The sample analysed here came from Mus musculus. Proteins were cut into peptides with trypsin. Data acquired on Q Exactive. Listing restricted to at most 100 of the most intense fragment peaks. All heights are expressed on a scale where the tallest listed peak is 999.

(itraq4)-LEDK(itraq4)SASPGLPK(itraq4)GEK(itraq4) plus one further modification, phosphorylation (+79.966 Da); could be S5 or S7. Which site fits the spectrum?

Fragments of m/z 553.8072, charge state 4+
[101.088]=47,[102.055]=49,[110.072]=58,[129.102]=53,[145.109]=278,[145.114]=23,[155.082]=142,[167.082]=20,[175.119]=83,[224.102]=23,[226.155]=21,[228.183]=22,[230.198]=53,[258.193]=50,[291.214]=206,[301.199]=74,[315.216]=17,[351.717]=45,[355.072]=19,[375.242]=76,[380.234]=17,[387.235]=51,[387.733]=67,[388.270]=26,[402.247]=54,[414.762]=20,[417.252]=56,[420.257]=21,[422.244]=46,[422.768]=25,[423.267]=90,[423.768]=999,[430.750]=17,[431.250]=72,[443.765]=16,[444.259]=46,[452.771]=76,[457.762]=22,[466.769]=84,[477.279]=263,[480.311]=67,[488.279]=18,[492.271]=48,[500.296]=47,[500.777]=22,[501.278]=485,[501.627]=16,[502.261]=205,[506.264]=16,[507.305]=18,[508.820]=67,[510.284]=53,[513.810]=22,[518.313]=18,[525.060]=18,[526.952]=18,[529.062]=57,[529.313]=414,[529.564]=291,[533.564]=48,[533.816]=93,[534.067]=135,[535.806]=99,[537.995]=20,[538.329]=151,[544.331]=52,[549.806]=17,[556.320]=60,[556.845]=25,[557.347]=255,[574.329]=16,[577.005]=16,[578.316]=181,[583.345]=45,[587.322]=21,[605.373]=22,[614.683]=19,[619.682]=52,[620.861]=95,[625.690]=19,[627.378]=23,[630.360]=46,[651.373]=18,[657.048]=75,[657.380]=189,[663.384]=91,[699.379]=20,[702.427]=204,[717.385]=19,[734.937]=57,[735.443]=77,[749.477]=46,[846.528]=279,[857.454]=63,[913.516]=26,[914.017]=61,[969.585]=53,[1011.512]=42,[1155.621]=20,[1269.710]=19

A fit to b5 2+ at 431.250 and b6 2+ at 466.769 is obtained with S7 and not with S5. The modified site is S7, giving (itraq4)-LEDK(itraq4)SAS(ph)PGLPK(itraq4)GEK(itraq4).

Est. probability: 0.95
Annotation: 423.768 y5 2+, 501.278 b7-H3PO4 2+, 529.313 precursor-H3PO4 4+, 529.564 precursor-H3PO4 4+ isotope, 846.528 y5, 145.109 cleaved tag, 477.279 y3, 557.347 y8 2+, 291.214 y1, 502.261 b3, 578.316 b9-H3PO4 2+, 155.082 internal PG, 466.769 b6 2+, 375.242 y4 2+, 431.250 b5 2+, 480.311 y6 2+, 508.820 y7 2+, 387.733 b4 2+, 556.320 internal PK(itraq4)GE, 402.247 y2-H2O, 230.198 a1, 387.235 b2, 258.193 b1, 102.055 imm. E, 422.244 b5-H2O 2+, 749.477 y4, 627.378 y10-H3PO4 2+, 457.762 b6-H2O 2+, 420.257 y2, 1155.621 b9-H3PO4, 414.762 y5-H2O 2+, 549.806 b8-H3PO4 2+